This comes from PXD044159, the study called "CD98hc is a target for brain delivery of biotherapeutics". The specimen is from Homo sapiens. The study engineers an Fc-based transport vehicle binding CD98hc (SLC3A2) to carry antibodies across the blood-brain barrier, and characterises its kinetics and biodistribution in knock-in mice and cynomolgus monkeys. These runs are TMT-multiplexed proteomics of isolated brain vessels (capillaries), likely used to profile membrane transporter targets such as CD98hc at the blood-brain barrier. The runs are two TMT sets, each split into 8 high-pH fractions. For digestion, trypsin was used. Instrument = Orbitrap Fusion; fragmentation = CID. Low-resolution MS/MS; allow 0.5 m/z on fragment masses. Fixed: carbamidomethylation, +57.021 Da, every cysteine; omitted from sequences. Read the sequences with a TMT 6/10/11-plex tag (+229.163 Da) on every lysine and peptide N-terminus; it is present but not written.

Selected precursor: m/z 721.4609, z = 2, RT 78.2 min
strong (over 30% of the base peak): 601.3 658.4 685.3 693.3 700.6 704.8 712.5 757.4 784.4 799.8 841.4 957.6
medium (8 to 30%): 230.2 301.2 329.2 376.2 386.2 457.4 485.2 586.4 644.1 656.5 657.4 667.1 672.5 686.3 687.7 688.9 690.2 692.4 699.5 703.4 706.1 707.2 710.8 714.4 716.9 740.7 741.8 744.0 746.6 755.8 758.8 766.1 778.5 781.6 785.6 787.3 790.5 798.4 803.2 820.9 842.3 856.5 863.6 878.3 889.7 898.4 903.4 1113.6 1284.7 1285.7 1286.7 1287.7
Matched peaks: 376.2 y1+ +K; 601.3 y3+ +PQ; 658.4 y4+ +G; 757.4 y5+ +V; 856.5 y6+ +V; 957.6 y7+ +T; 1113.6 y9+ +GV; 329.2 b1+ +V; 386.2 b2+ +G; 485.2 b3+ +V; 586.4 b4+ +T; 685.3 b5+ +V; 784.4 b6+ +V; 841.4 b7+ +G; 301.2 a1+; 457.4 a3+; 712.5 prec-H2O++; 686.3 b5+ 13C; 785.6 b6+ 13C; 842.3 b7+ 13C
Plausible peptides: {"VGVTVVGPQK": "firm, 99%"}
PTMs: only the fixed ones
Monoisotopic mass: 1440.9070 Da
Precursor mass error: +0.2 ppm
Share of listed intensity explained: 49%
From protein: Ephrin type-A receptor 3 (EPHA3, P29320)
Taxon: Homo sapiens
Order not shown by the fragments: P8-Q9